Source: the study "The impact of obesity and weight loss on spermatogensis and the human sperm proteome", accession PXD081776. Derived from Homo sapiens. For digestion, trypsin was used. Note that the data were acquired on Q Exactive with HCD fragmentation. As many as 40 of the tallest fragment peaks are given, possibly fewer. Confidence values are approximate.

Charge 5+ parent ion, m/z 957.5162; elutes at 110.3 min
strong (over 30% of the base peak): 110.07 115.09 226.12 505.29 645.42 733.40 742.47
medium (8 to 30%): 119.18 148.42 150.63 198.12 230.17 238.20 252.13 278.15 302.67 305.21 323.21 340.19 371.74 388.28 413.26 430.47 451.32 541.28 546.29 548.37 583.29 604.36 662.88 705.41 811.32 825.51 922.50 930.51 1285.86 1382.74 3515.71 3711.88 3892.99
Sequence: (tmtpro)-AEVEPQPQPEPTPVREEIK(tmtpro)PPPPPLPPHPAT(ph)PPPK(tmtpro)
Estimated probability: 90%
Modified residues: a TMTpro tag on the N-terminus, a TMTpro tag on K19, phosphorylation on T31 and a TMTpro tag on K35
Chemical formula: C199[13C]21H348N47[15N]6O62P
Share of listed intensity explained: 66%
Bonds covered: 8 of 34
Neutral mass: 4782.545 Da
Residues the ladder does not order: A1-E2, P5-H28, P29-T31
Annotated peaks: 110.07: imm H; 198.12: int PQ-CO; 226.12: int PQ; 305.21: intact tag; 323.21: y3++; 371.74: y4++; 413.26: y5-H3PO4++; 451.32: y1; 505.29: b2; 546.29: y7++; 548.37: y2; 604.36: b3; 645.42: y3; 662.88: y10-H3PO4++; 705.41: a4; 733.40: b4; 742.47: y4; 825.51: y5-H3PO4